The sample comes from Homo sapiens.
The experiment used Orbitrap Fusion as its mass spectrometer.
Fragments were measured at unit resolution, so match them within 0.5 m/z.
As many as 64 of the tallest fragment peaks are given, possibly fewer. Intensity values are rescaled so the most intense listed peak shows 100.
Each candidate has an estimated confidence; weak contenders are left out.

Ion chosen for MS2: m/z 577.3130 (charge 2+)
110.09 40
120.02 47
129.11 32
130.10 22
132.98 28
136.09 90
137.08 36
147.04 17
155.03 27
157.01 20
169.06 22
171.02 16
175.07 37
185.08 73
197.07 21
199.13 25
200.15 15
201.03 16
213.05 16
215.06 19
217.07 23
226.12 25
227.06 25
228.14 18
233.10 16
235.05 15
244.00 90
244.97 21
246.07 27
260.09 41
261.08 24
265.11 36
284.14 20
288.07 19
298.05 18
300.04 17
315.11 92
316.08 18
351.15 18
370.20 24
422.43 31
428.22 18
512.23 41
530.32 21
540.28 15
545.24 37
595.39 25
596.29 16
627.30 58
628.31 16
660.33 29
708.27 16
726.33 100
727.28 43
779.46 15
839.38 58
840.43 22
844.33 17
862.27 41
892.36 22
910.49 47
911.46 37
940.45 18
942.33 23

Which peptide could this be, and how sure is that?
DQAIVSAVANR[Label:13C(6)15N(4)] [near certain]

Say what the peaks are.
185.08 [y_1+]; 370.20 [y_3+]; 540.28 [y_5+]; 627.30 [y_6+]; 726.33 [y_7+]; 839.38 [y_8+]; 910.49 [y_9+]; 244.00 [b_2+]; 315.11 [b_3+]; 428.22 [b_4+]; 226.12 [b_2-H2O+]; 227.06 [b_2-NH3+]; 298.05 [b_3-NH3+]; 628.31 [y_6+ 13C]; 727.28 [y_7+ 13C]; 840.43 [y_8+ 13C]

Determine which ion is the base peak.
Identity of m/z 726.33: y_7+ - the last 7 residues (VSAVANR), charge 1+.

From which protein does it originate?
DNA-directed RNA polymerase III subunit RPC3 (POLR3C, Q9BUI4), residues 248 to 258.